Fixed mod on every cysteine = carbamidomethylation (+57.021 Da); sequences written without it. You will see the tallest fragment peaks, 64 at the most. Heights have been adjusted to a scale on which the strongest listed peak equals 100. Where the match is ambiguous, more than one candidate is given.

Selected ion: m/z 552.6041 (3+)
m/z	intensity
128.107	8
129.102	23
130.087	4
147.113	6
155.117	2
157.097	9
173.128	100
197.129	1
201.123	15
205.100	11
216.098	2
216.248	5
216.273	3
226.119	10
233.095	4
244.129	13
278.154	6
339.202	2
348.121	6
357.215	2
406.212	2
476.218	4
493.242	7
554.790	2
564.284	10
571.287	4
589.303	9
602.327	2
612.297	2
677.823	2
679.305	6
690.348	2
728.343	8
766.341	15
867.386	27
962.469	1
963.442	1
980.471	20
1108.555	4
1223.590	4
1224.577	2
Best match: TVTMDKLTSDASQMK (0.99)
Mods: none
Theoretical neutral mass: 1654.7906 Da
Mass error: -0.1 ppm
Backbone bonds with an ion: 13 of 14
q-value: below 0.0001
From protein: TcaA 4th domain-containing protein (IGS65_005415, A0AAX1JZY9)
Residues: 225-239
Organism: Streptococcus mutans
Residues whose order the peaks leave open: T1-V2
Assignments:
- y(1), 147.113
- y(2), 278.154
- y(3), 406.212
- y(4), 493.242
- y(5), 564.284
- y(6), 679.305
- y(7), 766.341
- y(8), 867.386
- y(9), 980.471
- y(10), 1108.555
- y(10)++, 554.790
- y(11), 1223.590
- y(11)++, 612.297
- y(12)++, 677.823
- y(13)++, 728.343
- b(2), 201.123
- y(1)-H2O, 129.102
- y(1)-NH3, 130.087
- y(4)-NH3, 476.218
- y(9)-H2O, 962.469
- y(9)-NH3, 963.442
- a(2), 173.128
- int TM-CO, 205.100
- int SQ, 216.098
- int TM, 233.095
- int DK, 244.129
- int TMD, 348.121
- int DKL, 357.215

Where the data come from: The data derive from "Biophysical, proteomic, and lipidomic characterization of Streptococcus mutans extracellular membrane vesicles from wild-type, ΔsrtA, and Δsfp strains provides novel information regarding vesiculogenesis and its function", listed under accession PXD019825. This sample is of Streptococcus mutans serotype C origin. Sample conditions: material: cytoplasmic membrane; medium: Terleckyj defined medium; genotype: srtA deletion. Protein digestion was performed with trypsin. The instrument used was Q Exactive HF.